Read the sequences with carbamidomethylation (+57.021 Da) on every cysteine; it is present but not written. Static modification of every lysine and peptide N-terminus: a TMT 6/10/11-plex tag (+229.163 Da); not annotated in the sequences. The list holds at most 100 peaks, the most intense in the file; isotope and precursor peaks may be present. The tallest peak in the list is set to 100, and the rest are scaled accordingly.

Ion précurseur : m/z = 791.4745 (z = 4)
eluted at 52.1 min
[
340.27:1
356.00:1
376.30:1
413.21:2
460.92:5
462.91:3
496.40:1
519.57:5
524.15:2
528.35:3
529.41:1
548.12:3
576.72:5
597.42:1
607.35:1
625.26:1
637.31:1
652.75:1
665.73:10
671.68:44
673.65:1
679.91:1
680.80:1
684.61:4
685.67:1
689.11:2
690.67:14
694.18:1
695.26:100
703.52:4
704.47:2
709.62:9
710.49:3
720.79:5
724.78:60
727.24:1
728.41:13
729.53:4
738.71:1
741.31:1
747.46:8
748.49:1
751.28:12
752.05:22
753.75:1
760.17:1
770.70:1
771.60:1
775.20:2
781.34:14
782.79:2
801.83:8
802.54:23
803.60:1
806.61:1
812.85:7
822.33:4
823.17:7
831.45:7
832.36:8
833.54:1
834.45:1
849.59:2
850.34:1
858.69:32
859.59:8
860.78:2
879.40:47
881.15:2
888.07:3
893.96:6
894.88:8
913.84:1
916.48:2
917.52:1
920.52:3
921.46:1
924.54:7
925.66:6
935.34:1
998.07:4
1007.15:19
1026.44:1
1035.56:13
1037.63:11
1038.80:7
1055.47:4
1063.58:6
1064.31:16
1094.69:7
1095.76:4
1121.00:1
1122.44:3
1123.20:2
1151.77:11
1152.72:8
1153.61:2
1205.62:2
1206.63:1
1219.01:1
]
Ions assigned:
695.26	y11++
724.78	b13++
879.40	y24+++ or b16-H2O++
671.68	y17+++
858.69	y14++
781.34	b14++
690.67	y18+++
1035.56	y18++
728.41	b5+
1151.77	b10+
1037.63	b8+
709.62	y19+++ or y4-NH3+
801.83	y13++
1152.72	b10+ isotope
924.54	b7+
1094.69	b9+
1038.80	b8+ isotope
831.45	b15++
1063.58	y19++
893.96	y15++
460.92	y6++
729.53	b5+ isotope
1095.76	b9+ isotope
888.07	b16++
528.35	b3+
920.52	y6+
529.41	b3+ isotope
921.46	y6+ isotope
Match: NAISLPVIGGPQALTLPTAQAPPKPPR
Estimated probability: 99%
Monoisotopic mass: 3161.8694 Da; Explained intensity: 63%; Backbone bonds with an ion: 12 of 26; From protein: Cdc42 effector protein 2 (CDC42EP2, O14613); Location: 106-132; Measured neutral mass: 3161.869 Da; Residues the ladder does not order: N1-I3, S4-L5, P6-V7, P11-Q12, P17-A21, P22-R27

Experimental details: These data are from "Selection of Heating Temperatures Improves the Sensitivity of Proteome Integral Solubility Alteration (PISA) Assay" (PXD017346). Derived from Homo sapiens. Sample conditions: material: cell line lysate. Enzyme: trypsin. These are CID spectra acquired on Orbitrap Fusion. Expect fragment mass errors of up to 0.5 m/z.